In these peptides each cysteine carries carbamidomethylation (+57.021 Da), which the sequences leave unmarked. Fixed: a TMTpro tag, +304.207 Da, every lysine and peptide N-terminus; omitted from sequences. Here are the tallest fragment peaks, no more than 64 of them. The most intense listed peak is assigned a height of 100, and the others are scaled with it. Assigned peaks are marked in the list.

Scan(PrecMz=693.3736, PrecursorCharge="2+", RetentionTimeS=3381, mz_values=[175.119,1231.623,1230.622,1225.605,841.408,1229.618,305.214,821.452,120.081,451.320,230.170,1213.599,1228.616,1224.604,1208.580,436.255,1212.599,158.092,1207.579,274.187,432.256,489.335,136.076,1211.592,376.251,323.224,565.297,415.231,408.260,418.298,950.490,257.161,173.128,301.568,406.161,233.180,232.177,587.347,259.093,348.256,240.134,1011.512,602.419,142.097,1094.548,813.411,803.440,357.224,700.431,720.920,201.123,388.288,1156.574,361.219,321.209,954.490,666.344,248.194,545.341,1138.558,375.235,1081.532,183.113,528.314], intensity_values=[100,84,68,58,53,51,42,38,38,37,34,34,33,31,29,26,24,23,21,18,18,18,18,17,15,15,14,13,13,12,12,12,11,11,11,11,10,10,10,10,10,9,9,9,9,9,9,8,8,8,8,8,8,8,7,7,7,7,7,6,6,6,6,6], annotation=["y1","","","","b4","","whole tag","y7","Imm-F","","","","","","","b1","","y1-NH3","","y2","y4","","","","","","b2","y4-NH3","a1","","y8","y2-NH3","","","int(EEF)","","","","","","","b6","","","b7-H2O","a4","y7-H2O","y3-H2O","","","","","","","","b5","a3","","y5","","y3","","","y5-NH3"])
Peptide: MEEFIGTVR
Est. probability: 0.99
Molecular formula: C55[13C]7H101N13[15N]2O18S
Protein's organism: Rattus norvegicus
Precursor neutral mass: 1384.733 Da

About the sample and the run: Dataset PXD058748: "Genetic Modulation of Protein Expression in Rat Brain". The sample originates from Rattus norvegicus. Experimental condition: material: whole brain. For digestion, trypsin was used. Which instrument and fragmentation? Orbitrap Fusion and HCD.